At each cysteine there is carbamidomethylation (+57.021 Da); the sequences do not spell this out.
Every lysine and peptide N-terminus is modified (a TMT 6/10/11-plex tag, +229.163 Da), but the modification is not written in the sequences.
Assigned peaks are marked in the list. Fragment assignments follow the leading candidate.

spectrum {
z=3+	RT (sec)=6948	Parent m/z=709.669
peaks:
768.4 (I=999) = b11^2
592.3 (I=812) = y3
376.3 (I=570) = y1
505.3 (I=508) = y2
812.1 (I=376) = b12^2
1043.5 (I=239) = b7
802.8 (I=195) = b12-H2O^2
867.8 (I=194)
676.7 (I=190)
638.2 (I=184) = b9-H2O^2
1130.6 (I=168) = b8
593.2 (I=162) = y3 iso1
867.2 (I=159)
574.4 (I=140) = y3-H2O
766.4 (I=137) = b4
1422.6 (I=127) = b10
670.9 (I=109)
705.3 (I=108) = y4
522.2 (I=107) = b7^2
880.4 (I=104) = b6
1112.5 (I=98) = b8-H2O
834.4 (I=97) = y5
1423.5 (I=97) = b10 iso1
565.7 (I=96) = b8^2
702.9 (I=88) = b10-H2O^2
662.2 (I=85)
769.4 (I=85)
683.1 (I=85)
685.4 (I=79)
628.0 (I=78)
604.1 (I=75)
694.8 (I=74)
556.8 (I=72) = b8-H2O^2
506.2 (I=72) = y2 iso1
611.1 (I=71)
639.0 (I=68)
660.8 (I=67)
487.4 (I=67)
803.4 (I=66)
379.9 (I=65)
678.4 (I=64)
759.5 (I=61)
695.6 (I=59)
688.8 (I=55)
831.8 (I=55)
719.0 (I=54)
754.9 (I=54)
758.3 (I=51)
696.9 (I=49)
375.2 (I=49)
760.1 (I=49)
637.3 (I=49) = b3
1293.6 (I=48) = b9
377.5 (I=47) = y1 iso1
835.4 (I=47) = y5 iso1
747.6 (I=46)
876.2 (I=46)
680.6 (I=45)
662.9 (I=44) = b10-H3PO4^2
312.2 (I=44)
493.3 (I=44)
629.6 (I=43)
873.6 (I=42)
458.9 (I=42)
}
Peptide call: T[Phospho]PEEGGYSYEISEK
Posterior probability: 0.99
Matched intensity: 69% | From protein: Microtubule-associated protein 1B (Map1b, P14873) | Organism: Mus musculus | Order not fixed by the main ion series: T1-E3

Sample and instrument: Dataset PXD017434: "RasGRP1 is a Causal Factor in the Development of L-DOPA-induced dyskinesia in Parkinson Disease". Species of origin: Mus musculus. Sample details: material: striatum; treatment: L-DOPA; extract: phosphopeptide enrichment (Fe-NTA). Proteins were subjected to digestion with trypsin. Setup: Orbitrap Fusion, CID. Fragment tolerance: 0.5 m/z.